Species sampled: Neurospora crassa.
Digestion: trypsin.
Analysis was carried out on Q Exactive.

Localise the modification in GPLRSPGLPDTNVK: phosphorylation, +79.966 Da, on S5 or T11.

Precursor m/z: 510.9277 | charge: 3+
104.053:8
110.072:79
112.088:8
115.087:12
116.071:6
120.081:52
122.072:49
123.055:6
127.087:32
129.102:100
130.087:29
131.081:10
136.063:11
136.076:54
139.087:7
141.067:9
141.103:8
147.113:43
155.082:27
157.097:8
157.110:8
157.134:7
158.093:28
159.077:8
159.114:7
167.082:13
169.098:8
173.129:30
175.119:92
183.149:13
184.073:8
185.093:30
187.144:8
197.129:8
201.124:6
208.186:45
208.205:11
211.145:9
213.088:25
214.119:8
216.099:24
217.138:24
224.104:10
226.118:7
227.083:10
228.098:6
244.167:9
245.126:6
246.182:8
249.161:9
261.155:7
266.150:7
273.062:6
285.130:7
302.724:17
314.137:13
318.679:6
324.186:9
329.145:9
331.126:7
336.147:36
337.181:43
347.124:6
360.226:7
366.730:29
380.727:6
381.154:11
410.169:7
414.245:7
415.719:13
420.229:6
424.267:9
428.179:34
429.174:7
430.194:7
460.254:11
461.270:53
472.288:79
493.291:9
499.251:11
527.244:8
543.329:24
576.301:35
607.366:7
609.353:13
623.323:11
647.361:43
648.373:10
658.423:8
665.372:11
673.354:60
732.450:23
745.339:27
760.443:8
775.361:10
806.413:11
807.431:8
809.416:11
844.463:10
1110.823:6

A fit to y6^2 at 337.181, y4 at 461.270 and y6 at 673.354 is obtained with S5 and not with T11. The modified residue is S5: GPLRS(ph)PGLPDTNVK.

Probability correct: 0.99
Annotation:
147.113	y1
246.182	y2
360.226	y3
461.270	y4
576.301	y5
673.354	y6
337.181	y6^2
155.082	b2
424.267	b4
745.339	b7
129.102	y1-H2O
130.087	y1-NH3
493.291	b5-H3PO4
336.147	b6-NH3^2
647.361	b7-H3PO4
324.186	b7-H3PO4^2
760.443	b8-H3PO4
380.727	b8-H3PO4^2
527.244	b10-NH3^2
127.087	a2
314.137	internal PDT
331.126	internal DTN
428.179	internal PDTN
430.194	internal DTNV
112.088	imm(R-NH3)